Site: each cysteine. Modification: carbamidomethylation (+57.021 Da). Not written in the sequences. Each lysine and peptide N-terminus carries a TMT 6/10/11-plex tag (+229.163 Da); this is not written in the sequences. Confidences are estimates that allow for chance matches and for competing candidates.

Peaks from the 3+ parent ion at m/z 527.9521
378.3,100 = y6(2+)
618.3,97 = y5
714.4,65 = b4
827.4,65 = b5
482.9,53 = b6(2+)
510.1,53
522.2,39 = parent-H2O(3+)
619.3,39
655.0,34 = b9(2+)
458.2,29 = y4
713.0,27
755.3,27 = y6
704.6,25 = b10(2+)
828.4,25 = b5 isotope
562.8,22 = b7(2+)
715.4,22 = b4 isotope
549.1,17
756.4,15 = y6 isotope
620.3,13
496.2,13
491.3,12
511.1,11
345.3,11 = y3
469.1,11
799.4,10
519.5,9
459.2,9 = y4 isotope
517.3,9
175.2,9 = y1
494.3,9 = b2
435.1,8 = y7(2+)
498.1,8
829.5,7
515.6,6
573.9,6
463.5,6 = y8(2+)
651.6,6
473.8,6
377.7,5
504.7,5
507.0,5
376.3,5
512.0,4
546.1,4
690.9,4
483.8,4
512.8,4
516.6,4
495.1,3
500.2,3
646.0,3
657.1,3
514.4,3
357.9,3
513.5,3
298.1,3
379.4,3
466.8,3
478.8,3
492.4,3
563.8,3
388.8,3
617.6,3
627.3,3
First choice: TYYGIHCLAVR
Estimated confidence: firm, 99%
Protein match: 26S proteasome regulatory subunit RPN7 (RPN7, Q06103) | Protein positions: 212-222 | Order not shown by the fragments: T1-Y2

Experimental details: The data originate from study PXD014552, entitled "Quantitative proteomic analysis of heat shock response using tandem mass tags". Species: Saccharomyces cerevisiae. Reduction (TCEP), alkylation (iodoacetamide), chloroform-methanol cleanup, trypsin digestion, Sep-Pak desalting, TMT 2-plex labelling, basic-pH C18 fractionation into super-fractions, nano-LC C18 on Orbitrap Fusion/Lumos with CID MS2 ion trap and SPS-HCD MS3 (multinotch). Sample conditions: run type: fraction series; method: TMT 2-plex, multinotch SPS-MS3, Orbitrap Fusion; fraction: super-fraction 8. Low-resolution MS/MS; allow 0.5 m/z on fragment masses.